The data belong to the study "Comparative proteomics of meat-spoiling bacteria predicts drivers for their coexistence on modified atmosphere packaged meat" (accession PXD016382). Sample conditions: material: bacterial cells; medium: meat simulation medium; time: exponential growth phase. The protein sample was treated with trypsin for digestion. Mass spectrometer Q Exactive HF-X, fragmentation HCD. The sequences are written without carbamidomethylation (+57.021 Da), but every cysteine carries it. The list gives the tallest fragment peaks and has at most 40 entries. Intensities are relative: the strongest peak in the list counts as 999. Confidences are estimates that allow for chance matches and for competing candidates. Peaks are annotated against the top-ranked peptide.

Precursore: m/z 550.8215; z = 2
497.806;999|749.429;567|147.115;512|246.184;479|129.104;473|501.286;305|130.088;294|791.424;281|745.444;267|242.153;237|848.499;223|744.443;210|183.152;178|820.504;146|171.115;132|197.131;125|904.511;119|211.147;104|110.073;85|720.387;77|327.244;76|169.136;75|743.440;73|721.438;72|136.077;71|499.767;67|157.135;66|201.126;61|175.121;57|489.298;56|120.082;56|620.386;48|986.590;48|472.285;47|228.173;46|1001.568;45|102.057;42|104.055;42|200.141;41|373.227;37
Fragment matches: 102.06 = imm. E | 129.10 = y1-H2O+ | 130.09 = y1-NH3+ | 147.12 = y1+ | 169.14 = a2+ | 197.13 = b2+ | 472.29 = y4-H2O+ | 501.29 = y9++ | 720.39 = y6+ | 791.42 = y7+ | 904.51 = y8+ | 1001.57 = y9+
Possible identities:
1. VPIATETIEK | secure
Molecular formula: C49H85N11O17 | Calculated mass: 1099.6125 Da | Error: +14.5 ppm | Intensity explained: 35% | Bond coverage: 5 of 9 | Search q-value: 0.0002 | From protein: DNA alkylation repair protein (RAK27_04515, A0AAW9K033) | Protein positions: 211-220 | Taxon: Carnobacterium maltaromaticum | Neutral mass: 1099.628 Da | Stretches of unproven order: T5-E9